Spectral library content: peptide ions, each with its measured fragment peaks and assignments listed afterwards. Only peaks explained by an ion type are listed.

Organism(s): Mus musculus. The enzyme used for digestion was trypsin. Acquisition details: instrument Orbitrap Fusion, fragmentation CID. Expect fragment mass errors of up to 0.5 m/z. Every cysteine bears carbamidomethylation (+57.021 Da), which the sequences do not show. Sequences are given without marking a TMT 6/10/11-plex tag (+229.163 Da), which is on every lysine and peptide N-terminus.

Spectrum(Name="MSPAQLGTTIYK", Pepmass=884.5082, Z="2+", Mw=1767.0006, data=[(361.4, 0.10, "b_1"), (376.2, 0.21, "y_1"), (448.5, 0.27, "b_2"), (539.5, 0.18, "y_2"), (616.5, 0.10, "b_4"), (652.6, 0.13, "y_3"), (716.7, 0.09, "a_5"), (744.5, 0.25, "b_5"), (753.6, 0.18, "y_4"), (857.7, 0.38, "b_6"), (875.7, 1.00, "precursor-18^2"), (911.7, 0.35, "y_6"), (1024.7, 0.23, "y_7"), (1116.8, 0.15, "b_9"), (1152.9, 0.15, "y_8"), (1211.8, 0.19, "b_10-18"), (1321.0, 0.51, "y_10"), (1392.8, 0.16, "b_11"), (1408.0, 0.36, "y_11")])
Conf.: high, 99%

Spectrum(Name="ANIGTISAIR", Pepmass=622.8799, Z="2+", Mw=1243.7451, data=[(271.4, 0.15, "y_5-18^2 or y_2-17"), (273.4, 0.12, "a_1"), (301.3, 0.21, "b_1"), (342.3, 0.09, "y_3-17"), (387.5, 0.07, "a_2"), (415.3, 0.31, "b_2"), (429.4, 0.07, "y_4-17"), (446.5, 0.10, "y_4"), (500.5, 0.24, "a_3"), (528.5, 0.27, "b_3"), (559.5, 0.12, "y_5"), (585.5, 0.15, "b_4"), (614.2, 1.00, "precursor-18^2"), (642.4, 0.05, "y_6-18"), (660.5, 0.07, "y_6"), (668.5, 0.09, "b_5-18"), (686.6, 0.40, "b_5"), (717.5, 0.70, "y_7"), (799.5, 0.35, "b_6"), (830.7, 0.20, "y_8"), (886.6, 0.22, "b_7"), (929.6, 0.06, "a_8"), (939.7, 0.16, "b_8-18"), (944.7, 0.54, "y_9"), (957.7, 0.47, "b_8"), (958.6, 0.06, "b_8+i"), (1070.8, 0.50, "b_9")])
Conf.: high, 99%